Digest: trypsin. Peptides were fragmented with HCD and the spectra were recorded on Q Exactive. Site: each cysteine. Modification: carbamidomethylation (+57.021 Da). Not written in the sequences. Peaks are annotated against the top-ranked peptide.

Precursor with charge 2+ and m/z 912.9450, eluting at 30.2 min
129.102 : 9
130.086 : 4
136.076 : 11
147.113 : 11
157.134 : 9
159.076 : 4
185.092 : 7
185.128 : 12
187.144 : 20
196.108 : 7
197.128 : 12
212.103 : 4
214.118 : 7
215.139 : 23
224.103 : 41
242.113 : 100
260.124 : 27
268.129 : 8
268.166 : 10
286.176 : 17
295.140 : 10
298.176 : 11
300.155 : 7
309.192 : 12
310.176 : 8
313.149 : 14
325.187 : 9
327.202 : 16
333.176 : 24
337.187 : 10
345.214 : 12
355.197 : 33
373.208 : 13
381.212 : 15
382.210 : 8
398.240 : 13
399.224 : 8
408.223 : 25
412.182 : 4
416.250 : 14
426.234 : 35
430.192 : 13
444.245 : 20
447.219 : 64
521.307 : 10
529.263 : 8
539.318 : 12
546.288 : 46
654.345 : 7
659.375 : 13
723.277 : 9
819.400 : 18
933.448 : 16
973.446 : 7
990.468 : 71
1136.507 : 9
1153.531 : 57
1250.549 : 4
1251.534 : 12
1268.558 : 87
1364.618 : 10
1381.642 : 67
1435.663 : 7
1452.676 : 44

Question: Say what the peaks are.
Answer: 147.113 [y1]; 333.176 [y3]; 447.219 [y4]; 546.288 [y5]; 659.375 [y6]; 819.400 [y7]; 933.448 [y8]; 990.468 [y9]; 1153.531 [y10]; 1268.558 [y11]; 1381.642 [y12]; 1452.676 [y13]; 159.076 [b2]; 260.124 [b3]; 373.208 [b4]; 444.245 [b5]; 129.102 [y1-H2O]; 130.086 [y1-NH3]; 430.192 [y4-NH3]; 529.263 [y5-NH3]; 973.446 [y9-NH3]; 1136.507 [y10-NH3]; 1250.549 [y11-H2O]; 1251.534 [y11-NH3]; 1364.618 [y12-NH3]; 1435.663 [y13-NH3]; 242.113 [b3-H2O]; 355.197 [b4-H2O]; 426.234 [b5-H2O]; 539.318 [b6-H2O]; 654.345 [b7-H2O]; 345.214 [a4]; 416.250 [a5]; 157.134 [internal LA-CO]; 185.128 [internal LA]; 187.144 [internal TL-CO]; 197.128 [internal TL-H2O]; 214.118 [internal VN]; 215.139 [internal TL]; 268.166 [internal TLA-H2O]; 286.176 [internal TLA]; 300.155 [internal ALD]; 327.202 [internal IVN]; 136.076 [imm. Y]

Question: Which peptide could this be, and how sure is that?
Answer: GTTLALDYGNCIVNGEK, probability 0.99

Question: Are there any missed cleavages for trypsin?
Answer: None.

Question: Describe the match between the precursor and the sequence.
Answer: A theoretical m/z of 912.9435 puts the error at +1.7 ppm.